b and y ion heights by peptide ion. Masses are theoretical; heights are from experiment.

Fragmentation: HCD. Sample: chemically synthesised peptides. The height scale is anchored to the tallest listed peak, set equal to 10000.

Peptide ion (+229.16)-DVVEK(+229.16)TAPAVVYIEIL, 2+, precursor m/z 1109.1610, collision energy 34
132.102;200 [y1]  245.186;200 [y2]
345.197;700 [b1]  444.266;200 [b2]
543.334;300 [b3]  649.890;400 [b8 2+]
672.377;300 [b4]  685.408;4500 [b9 2+]
734.942;8301 [b10 2+]  784.477;10000 [b11 2+]
866.008;6001 [b12 2+]  922.550;1899 [b13 2+]
937.066;100 [y15 2+]  987.072;3501 [b14 2+]
1029.635;200 [b5]  1043.614;300 [b15 2+]
1130.682;400 [b6]  1201.719;900 [b7]
1369.809;300 [b9]  1468.878;400 [b10]
1567.946;300 [b11]

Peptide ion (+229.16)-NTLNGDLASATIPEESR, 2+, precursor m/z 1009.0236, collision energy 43
175.119;5200 [y1]  262.151;9800 [y2]
344.213;10000 [b1]  391.194;3601 [y3]
445.261;8198 [b2]  520.236;400 [y4]
558.345;3000 [b3]  617.289;6099 [y5]
672.388;2100 [b4]  729.409;800 [b5]
730.373;1400 [y6]  831.421;600 [y7]
844.436;7998 [b6]  902.458;700 [y8]
957.520;1700 [b7]  989.490;1000 [y9]
1028.557;1100 [b8]  1060.527;900 [y10]
1115.589;800 [b9]  1173.611;2700 [y11]
1186.627;400 [b10]  1287.674;300 [b11]
1288.638;300 [y12]  1345.659;500 [y13]
1459.702;500 [y14]  1572.786;300 [y15]

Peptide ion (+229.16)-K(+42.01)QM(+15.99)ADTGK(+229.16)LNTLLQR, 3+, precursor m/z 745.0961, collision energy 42
175.119;10000 [y1]  264.671;500 [b2 2+]
265.176;100 [y4 2+]  303.178;1600 [y2]
338.189;600 [b3 2+]  373.707;100 [b4 2+]
400.276;9502 [b1]  416.262;1200 [y3]
528.334;3899 [b2]  529.346;2100 [y4]
607.893;300 [y8 2+]  630.393;900 [y5]
636.404;2700 [y9 2+]  675.370;200 [b3]
686.927;4500 [y10 2+]  688.884;300 [b8 2+]
744.436;2000 [y6]  745.426;1300 [b9 2+]
779.959;1100 [y12 2+]  802.448;300 [b10 2+]
852.971;100 [b11 2+]  853.477;200 [y13 2+]
857.520;1200 [y7]  861.434;300 [b5]
966.055;200 [b13 2+]  1271.800;300 [y9]
1372.847;300 [y10]  1487.874;300 [y11]

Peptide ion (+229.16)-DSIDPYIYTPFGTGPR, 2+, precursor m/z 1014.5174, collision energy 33
175.119;100 [y1]  272.172;100 [y2]
329.193;100 [y3]  345.197;1801 [b1]
432.229;1500 [b2]  487.262;100 [y5]
545.313;1200 [b3]  660.340;10000 [b4]
731.383;900 [y7]  757.393;300 [b5]
832.431;500 [y8]  920.456;700 [b6]
995.495;1000 [y9]  1033.540;700 [b7]
1108.579;400 [y10]  1196.604;400 [b8]
1271.642;200 [y11]  1297.651;500 [b9]
1368.695;7798 [y12]  1483.722;700 [y13]
1596.806;200 [y14]  1683.838;300 [y15]